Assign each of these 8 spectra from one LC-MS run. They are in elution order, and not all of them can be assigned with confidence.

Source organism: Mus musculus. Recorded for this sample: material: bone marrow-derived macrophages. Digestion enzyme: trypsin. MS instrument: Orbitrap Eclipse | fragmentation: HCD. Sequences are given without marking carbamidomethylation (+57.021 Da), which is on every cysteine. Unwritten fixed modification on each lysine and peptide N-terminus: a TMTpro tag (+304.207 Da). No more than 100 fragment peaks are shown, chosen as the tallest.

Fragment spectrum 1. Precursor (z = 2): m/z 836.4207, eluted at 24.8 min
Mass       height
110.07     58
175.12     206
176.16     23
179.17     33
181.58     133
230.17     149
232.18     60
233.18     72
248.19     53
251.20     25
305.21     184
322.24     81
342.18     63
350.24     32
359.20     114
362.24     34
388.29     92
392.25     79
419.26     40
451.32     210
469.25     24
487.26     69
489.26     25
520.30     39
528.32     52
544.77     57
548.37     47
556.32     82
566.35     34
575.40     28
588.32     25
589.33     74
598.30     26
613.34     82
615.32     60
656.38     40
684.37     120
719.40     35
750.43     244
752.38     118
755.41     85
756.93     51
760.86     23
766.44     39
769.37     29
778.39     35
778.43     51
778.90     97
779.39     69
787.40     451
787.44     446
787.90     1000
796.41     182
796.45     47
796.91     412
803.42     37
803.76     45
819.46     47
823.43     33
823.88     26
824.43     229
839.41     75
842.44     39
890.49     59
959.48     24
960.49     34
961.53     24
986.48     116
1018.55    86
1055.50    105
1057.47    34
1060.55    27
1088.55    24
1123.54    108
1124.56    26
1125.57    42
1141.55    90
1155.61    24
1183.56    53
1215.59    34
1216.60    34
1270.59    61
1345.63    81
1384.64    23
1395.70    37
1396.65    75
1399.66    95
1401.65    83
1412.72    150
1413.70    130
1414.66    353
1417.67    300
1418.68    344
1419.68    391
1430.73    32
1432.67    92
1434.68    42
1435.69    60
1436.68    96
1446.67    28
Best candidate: GGHGAAS[+79.9663]PSDK, probability 0.95
Matched intensity: 23%
Protein match: Cytoskeleton-associated protein 4 (Ckap4, Q8BMK4)
Taxon: Mus musculus
Peaks accounted for:
y1+ +K 451.32
y2+ +D 566.35
y4+ +PS 750.43
b1+ +G 362.24
b2+ +G 419.26
b3+ +H 556.32
b4+ +G 613.34
b5+ +A 684.37
b6+ +A 755.41
y5-H3PO4+ 819.46
y6-H3PO4+ 890.49
y7-H3PO4+ 961.53
y8-H3PO4+ 1018.55
y9-H3PO4+ 1155.61
b7-H3PO4+ 824.43
b10-H3PO4+ 1123.54
a3+ 528.32
a5+ 656.38
p-H3PO4++ 787.44
immonium H 110.07
whole tag 305.21

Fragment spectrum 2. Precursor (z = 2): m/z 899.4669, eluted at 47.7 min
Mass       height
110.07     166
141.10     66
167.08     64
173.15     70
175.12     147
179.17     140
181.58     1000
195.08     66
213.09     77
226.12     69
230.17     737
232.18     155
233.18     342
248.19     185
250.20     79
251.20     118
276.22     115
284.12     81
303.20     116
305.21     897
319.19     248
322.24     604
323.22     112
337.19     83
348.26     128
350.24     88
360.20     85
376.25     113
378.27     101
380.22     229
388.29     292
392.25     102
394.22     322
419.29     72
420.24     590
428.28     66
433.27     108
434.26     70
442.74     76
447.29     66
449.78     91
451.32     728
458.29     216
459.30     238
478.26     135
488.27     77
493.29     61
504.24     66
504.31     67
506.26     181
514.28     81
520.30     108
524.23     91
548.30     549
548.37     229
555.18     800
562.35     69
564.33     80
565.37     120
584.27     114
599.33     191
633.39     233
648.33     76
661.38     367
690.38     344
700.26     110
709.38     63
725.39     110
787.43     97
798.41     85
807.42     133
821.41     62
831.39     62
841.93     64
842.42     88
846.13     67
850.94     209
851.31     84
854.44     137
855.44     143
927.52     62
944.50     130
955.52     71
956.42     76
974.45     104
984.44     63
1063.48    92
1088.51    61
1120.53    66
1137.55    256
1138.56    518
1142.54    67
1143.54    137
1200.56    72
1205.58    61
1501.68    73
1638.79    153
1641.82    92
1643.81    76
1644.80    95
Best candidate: DQLPADECNK, probability 0.98
Matched intensity: 27%
Protein match: Stress-70 protein, mitochondrial (Hspa9, P38647)
Taxon: Mus musculus
Peaks accounted for:
y1+ +K 451.32
y2+ +N 565.37
y3+ +C 725.39
y4+ +E 854.44
y7+ +PAD 1137.55
b1+ +D 420.24
b2+ +Q 548.30
b3+ +L 661.38
b6+ +PAD 944.50
y7-NH3+ 1120.53
a1+ 392.25
a2+ 520.30
a3+ 633.39
int(PAD) 284.12
whole tag 305.21
y4+ iso1 855.44

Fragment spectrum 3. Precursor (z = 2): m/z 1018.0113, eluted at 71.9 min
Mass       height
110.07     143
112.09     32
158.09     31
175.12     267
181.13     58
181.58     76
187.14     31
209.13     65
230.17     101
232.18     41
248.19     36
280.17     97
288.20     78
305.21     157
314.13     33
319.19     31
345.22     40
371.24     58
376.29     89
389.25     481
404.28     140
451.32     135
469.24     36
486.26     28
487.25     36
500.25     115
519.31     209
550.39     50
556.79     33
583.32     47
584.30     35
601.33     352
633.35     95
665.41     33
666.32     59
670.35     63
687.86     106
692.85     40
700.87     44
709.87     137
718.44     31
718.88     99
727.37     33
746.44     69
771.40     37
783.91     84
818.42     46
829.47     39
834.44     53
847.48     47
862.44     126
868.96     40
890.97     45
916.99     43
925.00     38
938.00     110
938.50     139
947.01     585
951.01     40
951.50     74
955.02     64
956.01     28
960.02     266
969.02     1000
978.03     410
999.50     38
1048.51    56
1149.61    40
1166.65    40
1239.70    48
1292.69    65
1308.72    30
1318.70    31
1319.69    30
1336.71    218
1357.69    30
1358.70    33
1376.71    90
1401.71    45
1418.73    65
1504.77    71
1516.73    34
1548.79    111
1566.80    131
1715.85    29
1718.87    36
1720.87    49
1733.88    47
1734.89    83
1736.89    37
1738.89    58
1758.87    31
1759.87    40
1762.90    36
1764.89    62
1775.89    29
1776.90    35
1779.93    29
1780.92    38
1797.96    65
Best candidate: VDNLTYRTS[+79.9663]PDTLR, probability 0.99
Matched intensity: 44%
Protein match: Serine/arginine-rich splicing factor 2 (Srsf2, Q62093)
Taxon: Mus musculus
Peaks accounted for:
y1+ +R 175.12
y2+ +L 288.20
y3+ +T 389.25
y5+ +PD 601.33
y12+ 1516.73
b1+ +V 404.28
b2+ +D 519.31
b3+ +N 633.35
b4+ +L 746.44
b5+ +T 847.48
b7+ +YR 1166.65
y1-NH3+ 158.09
y3-H2O+ 371.24
y4-NH3+ 487.25
y5-H2O+ 583.32
y5-NH3+ 584.30
y6-H3PO4+ 670.35
y7-H3PO4+ 771.40
y12-H3PO4+ 1418.73
y12-H3PO4++ 709.87
b5-H2O+ 829.47
b9-H3PO4+ 1336.71
b11-H3PO4+ 1548.79
a1+ 376.29
a4+ 718.44
p-H3PO4++ 969.02
int(PDT) 314.13
immonium R-NH3 112.09
whole tag 305.21

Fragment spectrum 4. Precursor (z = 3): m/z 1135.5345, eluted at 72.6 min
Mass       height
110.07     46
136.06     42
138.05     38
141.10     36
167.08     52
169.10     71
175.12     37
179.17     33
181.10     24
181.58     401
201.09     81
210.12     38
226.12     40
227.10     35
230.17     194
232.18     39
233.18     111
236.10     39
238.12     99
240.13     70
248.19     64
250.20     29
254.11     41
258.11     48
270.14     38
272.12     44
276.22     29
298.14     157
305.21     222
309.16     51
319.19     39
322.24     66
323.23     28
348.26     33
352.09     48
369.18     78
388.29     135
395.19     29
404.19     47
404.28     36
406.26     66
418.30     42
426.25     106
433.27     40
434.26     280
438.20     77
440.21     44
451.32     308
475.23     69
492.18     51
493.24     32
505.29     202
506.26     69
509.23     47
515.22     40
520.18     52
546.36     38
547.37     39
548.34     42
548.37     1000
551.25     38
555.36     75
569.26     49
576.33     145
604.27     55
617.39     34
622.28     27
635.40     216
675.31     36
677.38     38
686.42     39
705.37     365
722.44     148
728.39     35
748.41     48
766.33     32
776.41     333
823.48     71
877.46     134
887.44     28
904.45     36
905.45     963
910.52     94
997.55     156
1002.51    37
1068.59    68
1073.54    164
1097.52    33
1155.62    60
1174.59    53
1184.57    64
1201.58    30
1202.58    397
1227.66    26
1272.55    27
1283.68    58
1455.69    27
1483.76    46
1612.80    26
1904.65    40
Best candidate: EAAEAEPAEPSS[+79.9663]PAAEAEGASASSTSSPK, probability 0.80; else EAAEAEPAEPS[+79.9663]SPAAEAEGASASSTSSPK, probability 0.20
The fragments leave the site open.
Protein match: Myristoylated alanine-rich C-kinase substrate (Marcks, P26645)
Taxon: Mus musculus
Peaks accounted for for the first candidate:
y1+ +K 451.32
y2+ +P 548.37
y3+ +S 635.40
y4+ +S 722.44
y5+ +T 823.48
y6+ +S 910.52
y7+ +S 997.55
y8+ +A 1068.59
y9+ +S 1155.62
y11+ +GA 1283.68
y13+ +AE 1483.76
y14+ +E 1612.80
b1+ +E 434.26
b2+ +A 505.29
b3+ +A 576.33
b4+ +E 705.37
b5+ +A 776.41
b6+ +E 905.45
b7+ +P 1002.51
b8+ +A 1073.54
b9+ +E 1202.58
y3-H2O+ 617.39
y23-H3PO4++ 1201.58
b6-H2O+ 887.44
b9-H2O+ 1184.57
b12-H3PO4+ 1455.69
a1+ 406.26
a3+ 548.34
a4+ 677.38
a5+ 748.41
a6+ 877.46
a9+ 1174.59
int(PA-CO) 141.10
int(PA) 169.10
int(AE) 201.09
int(EP) 227.10
int(PAA) 240.13
int(AAE-H2O) 254.11
int(AEG) 258.11
int(AAE) 272.12
int(AEP) 298.14
int(PSS[+79.9663]) 352.09
int(AEPA) 369.18
int(PAEP) 395.19
int(PAAEA) 440.21
int(PSS[+79.9663]PA) 520.18
int(PAAEAE) 569.26
whole tag 305.21

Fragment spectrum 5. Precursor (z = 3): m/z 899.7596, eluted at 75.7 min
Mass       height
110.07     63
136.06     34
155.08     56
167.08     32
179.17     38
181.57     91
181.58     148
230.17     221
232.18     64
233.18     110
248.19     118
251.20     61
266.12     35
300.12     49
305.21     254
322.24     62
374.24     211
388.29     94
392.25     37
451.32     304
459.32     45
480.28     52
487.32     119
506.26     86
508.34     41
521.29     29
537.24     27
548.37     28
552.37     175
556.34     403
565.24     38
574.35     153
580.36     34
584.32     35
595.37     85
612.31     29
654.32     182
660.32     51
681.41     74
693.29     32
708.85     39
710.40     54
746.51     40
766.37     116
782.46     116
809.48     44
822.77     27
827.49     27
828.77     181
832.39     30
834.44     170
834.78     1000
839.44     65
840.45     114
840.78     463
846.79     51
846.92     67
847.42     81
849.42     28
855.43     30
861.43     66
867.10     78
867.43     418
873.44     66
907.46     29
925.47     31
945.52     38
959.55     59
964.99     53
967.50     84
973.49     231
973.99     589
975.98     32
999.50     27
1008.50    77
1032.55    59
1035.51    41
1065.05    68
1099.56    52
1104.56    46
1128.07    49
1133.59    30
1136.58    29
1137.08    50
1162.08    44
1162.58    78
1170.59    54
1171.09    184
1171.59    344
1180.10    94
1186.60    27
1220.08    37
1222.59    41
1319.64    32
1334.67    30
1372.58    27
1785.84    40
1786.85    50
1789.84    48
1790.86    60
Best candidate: S[+79.9663]LS[+79.9663]PGVSRDSNTSYTETK, probability 0.60; else S[+79.9663]LSPGVS[+79.9663]RDSNTSYTETK, probability 0.25
The fragments leave the site open.
Protein match: Apoptotic chromatin condensation inducer in the nucleus (Acin1, Q9JIX8)
Taxon: Mus musculus
Peaks accounted for for the first candidate:
y1+ +K 451.32
y2+ +T 552.37
y3+ +E 681.41
y4+ +T 782.46
y5+ +Y 945.52
y6+ +S 1032.55
y7+ +T 1133.59
y9+ +SN 1334.67
y12++ +SRD 846.92
y15++ +PGV 973.49
y15-NH3++ 964.99
b2-H3PO4+ 487.32
b3-H3PO4+ 654.32
b6-H3PO4+ 907.46
p-H3PO4+++ 867.10
whole tag 305.21
y12++ iso1 847.42

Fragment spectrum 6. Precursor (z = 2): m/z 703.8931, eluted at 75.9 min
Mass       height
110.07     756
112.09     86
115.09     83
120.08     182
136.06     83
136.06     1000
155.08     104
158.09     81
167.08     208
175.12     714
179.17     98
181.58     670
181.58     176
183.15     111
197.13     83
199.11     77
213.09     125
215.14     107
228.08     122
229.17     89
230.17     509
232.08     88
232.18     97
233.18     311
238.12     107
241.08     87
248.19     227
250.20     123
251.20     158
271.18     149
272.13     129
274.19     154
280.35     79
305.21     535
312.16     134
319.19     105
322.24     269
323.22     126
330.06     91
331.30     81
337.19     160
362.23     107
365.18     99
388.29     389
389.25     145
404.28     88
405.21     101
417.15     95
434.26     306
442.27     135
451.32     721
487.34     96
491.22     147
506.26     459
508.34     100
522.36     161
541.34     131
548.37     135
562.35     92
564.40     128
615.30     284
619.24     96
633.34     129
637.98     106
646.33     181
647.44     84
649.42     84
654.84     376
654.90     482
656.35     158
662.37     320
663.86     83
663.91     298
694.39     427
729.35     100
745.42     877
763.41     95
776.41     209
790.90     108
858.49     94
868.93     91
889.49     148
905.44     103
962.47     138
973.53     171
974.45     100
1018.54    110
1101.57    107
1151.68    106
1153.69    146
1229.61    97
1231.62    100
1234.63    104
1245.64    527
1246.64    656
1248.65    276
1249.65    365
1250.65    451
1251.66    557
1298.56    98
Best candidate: EIDGGLETLR, probability 0.90
Matched intensity: 19%
Peaks accounted for:
y1+ +R 175.12
y3+ +TL 389.25
y7+ 745.42
y9+ +ID 973.53
b1+ +E 434.26
b3+ +ID 662.37
b5+ +GG 776.41
b6+ +L 889.49
b7+ +E 1018.54
y1-NH3+ 158.09
y2-NH3+ 271.18
b8-H2O+ 1101.57
immonium R-NH3 112.09
whole tag 305.21

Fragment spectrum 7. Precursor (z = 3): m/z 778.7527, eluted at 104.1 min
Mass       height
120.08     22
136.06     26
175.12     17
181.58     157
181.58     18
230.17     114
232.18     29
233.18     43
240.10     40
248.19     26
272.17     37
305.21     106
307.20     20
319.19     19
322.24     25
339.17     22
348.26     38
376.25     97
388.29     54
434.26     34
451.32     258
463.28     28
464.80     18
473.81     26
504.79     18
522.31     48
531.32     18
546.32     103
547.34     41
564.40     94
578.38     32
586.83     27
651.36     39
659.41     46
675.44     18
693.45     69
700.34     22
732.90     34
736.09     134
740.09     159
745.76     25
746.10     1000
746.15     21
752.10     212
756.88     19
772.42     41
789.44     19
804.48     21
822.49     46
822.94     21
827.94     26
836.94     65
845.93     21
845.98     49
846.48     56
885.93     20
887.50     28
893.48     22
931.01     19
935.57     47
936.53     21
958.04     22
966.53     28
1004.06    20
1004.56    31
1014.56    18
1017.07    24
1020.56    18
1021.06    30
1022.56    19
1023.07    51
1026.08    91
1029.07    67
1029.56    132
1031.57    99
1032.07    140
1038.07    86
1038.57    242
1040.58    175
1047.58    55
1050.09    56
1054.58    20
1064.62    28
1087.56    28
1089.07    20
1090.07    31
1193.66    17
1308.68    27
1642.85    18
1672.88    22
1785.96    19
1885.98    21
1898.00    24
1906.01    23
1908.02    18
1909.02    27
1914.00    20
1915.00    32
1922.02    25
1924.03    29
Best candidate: AST[+79.9663]LLRDEELEEIK, probability 0.98
Matched intensity: 45%
Protein match: Calcineurin B homologous protein 1 (Chp1, P61022)
Taxon: Mus musculus
Peaks accounted for:
y1+ +K 451.32
y2+ +I 564.40
y3+ +E 693.45
y4+ +E 822.49
y5+ +L 935.57
y6+ +E 1064.62
y7+ +E 1193.66
y8+ +D 1308.68
y9++ +R 732.90
y10++ +L 789.44
y11++ +L 845.98
b1+ +A 376.25
b2+ +S 463.28
b9++ 700.34
b10++ +L 756.88
b12++ +EE 885.93
y3-H2O+ 675.44
y4-H2O+ 804.48
y12-H3PO4++ 887.50
y13-H3PO4++ 931.01
b3-H3PO4+ 546.32
b4-H3PO4+ 659.41
b6-H3PO4++ 464.80
b7-H3PO4++ 522.31
b8-H3PO4++ 586.83
b9-H3PO4++ 651.36
b11-H3PO4++ 772.42
b12-H3PO4+ 1672.88
b12-H3PO4++ 836.94
b13-H3PO4+ 1785.96
b13-H3PO4++ 893.48
a1+ 348.26
p-H3PO4+++ 746.10
whole tag 305.21
y11++ iso1 846.48

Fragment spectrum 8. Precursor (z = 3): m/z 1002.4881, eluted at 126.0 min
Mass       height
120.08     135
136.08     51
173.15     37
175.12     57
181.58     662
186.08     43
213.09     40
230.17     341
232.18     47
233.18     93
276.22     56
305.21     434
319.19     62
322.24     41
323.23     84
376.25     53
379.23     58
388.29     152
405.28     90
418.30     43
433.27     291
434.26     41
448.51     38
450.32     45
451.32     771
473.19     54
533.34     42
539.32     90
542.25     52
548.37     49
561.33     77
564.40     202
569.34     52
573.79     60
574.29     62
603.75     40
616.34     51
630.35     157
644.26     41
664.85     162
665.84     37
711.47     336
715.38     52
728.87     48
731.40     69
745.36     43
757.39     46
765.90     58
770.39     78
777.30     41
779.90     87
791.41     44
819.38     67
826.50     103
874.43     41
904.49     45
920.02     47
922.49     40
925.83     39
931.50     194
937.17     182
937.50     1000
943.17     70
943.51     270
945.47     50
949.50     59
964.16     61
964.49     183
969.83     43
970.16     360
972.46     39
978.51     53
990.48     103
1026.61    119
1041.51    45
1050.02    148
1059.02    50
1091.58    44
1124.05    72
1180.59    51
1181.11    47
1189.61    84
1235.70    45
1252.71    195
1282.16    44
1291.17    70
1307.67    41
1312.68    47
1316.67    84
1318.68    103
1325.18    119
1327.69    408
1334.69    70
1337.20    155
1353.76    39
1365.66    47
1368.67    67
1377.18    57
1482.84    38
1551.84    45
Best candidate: QQS[+79.9663]TGSDRLS[+79.9663]QTPESLDFLK, probability 0.55; else QQS[+79.9663]TGSDRLSQT[+79.9663]PESLDFLK, probability 0.20; else QQST[+79.9663]GSDRLS[+79.9663]QTPESLDFLK, probability 0.10
The fragments leave the site open.
Protein match: Unconventional myosin-Ie (Myo1e, E9Q634)
Taxon: Mus musculus
Peaks accounted for for the first candidate:
y1+ +K 451.32
y2+ +L 564.40
y3+ +F 711.47
y4+ +D 826.50
y6+ +SL 1026.61
y8+ +PE 1252.71
y9+ +T 1353.76
b1+ +Q 433.27
b2+ +Q 561.33
b3-H3PO4+ 630.35
b4-H3PO4+ 731.40
b7-H3PO4+ 990.48
b8-H3PO4++ 573.79
a1+ 405.28
a2+ 533.34
p-H3PO4+++ 969.83
int(PESLD) 542.25
immonium F 120.08
whole tag 305.21
b8-H3PO4++ iso1 574.29